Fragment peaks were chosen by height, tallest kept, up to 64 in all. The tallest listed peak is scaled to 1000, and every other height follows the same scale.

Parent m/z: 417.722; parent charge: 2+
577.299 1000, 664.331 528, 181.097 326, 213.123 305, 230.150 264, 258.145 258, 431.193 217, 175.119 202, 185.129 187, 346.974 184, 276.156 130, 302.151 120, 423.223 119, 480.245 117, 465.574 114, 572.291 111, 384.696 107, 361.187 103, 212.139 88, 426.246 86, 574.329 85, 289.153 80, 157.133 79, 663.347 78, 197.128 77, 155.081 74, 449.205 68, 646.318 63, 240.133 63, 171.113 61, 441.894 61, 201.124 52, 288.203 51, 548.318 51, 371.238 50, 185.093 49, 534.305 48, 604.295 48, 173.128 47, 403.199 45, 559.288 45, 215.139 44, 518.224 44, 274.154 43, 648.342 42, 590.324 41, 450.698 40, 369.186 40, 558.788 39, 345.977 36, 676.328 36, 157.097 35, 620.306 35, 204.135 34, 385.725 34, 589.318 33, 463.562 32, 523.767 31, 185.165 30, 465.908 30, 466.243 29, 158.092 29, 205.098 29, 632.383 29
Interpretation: (cam)-ISPGFEK [0.85]
PTMs: carbamidomethylation on the N-terminus
Elemental formula: C38H59N9O12
Theoretical neutral mass: 833.4283 Da
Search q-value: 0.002
Protein's organism: Aquifex aeolicus
Precursor neutral mass: 833.429 Da
Annotation:
276.156: y2
423.223: y3
480.245: y4
577.299: y5
289.153: y5²⁺
664.331: y6
171.113: b1
258.145: b2
559.288: b5
646.318: y6-H2O
240.133: b2-H2O
230.150: a2
155.081: int(PG)
157.097: int(SP-CO)
185.093: int(SP)
205.098: int(GF)
302.151: int(PGF)
431.193: int(PGFE)

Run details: Taxon: Aquifex aeolicus. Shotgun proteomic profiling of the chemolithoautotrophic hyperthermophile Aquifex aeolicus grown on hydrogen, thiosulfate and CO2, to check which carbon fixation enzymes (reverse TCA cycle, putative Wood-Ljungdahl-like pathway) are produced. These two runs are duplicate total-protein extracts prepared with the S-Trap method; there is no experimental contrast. Sample conditions: strain: VF5; material: cells; medium: SME mineral medium with H2/CO2 and thiosulfate; time: late exponential phase; extract: soluble fraction. Proteins were digested with trypsin. Setup: Q Exactive, HCD.